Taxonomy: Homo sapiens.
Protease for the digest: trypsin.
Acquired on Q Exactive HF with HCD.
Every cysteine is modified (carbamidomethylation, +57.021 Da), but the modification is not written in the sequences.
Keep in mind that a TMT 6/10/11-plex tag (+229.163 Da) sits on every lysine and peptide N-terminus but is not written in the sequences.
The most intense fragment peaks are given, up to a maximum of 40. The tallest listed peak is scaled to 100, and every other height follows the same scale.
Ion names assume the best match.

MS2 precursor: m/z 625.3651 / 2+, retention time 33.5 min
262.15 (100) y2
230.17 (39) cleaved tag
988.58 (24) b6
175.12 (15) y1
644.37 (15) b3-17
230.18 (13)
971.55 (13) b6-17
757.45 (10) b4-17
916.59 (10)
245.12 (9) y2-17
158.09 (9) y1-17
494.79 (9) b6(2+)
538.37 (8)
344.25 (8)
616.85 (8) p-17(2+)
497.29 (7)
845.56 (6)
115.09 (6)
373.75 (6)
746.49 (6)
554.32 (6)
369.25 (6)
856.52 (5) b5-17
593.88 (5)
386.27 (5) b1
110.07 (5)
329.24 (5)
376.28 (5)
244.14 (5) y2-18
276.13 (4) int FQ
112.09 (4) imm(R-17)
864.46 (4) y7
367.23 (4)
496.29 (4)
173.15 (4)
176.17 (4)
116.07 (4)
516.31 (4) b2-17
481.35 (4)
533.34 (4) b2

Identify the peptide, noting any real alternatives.
RFQLVDSR
Match probability: 99%
Alternatives: -